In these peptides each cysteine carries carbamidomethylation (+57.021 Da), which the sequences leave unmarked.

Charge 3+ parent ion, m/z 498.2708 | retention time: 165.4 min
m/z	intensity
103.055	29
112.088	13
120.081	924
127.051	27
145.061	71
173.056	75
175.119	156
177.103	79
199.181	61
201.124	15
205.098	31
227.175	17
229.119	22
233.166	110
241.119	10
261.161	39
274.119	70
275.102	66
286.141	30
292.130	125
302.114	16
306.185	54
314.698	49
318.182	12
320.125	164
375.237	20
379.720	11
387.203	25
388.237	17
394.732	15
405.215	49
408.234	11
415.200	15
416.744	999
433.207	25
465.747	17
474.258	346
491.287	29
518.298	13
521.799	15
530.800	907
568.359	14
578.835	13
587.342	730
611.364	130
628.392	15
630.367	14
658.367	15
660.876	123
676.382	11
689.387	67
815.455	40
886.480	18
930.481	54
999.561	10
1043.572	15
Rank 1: N[+0.9840]GFLLDGFPRTVR [very strong]
Modifications: deamidation on N1; Mass error: +4.8 ppm; Share of listed intensity explained: 94%; Backbone bonds with an ion: 10 of 12; Source protein: Adenylate kinase 2, mitochondrial (AK2, P54819); Residues: 94-106; Organism: Homo sapiens; Precursor neutral mass: 1491.791 Da
Ion assignments:
103.055	29	?
112.088	13	imm(R-NH3)
120.081	924	imm(F)
127.051	27	?
145.061	71	a2
173.056	75	b2
175.119	156	y1
177.103	79	int. GF-CO
199.181	61	int. LL-CO
201.124	15	int. TV
205.098	31	int. GF
227.175	17	int. LL
229.119	22	int. LD
233.166	110	int. FL-CO
241.119	10	?
261.161	39	int. FL
274.119	70	?
275.102	66	?
286.141	30	int. LDG
292.130	125	a3
302.114	16	b3-H2O
306.185	54	y5-NH3++
314.698	49	y5++
318.182	12	int. GFL
320.125	164	b3
375.237	20	y3
379.720	11	y6-NH3++
387.203	25	?
388.237	17	y6++
394.732	15	?
405.215	49	a4
408.234	11	y7-NH3++
415.200	15	b4-H2O
416.744	999	y7++
433.207	25	b4
465.747	17	y8-NH3++
474.258	346	y8++
491.287	29	?
518.298	13	?
521.799	15	y9-H2O++
530.800	907	y9++
568.359	14	?
578.835	13	?
587.342	730	y10++
611.364	130	y5-NH3
628.392	15	y5
630.367	14	?
658.367	15	?
660.876	123	y11++
676.382	11	?
689.387	67	y12++
815.455	40	y7-NH3
886.480	18	?
930.481	54	y8-NH3
999.561	10	?
1043.572	15	y9-NH3

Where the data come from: The sample comes from Homo sapiens. Experimental condition: method: Q Exactive, LC-MS/MS. Proteins were proteolysed with trypsin. Fragmentation used: HCD.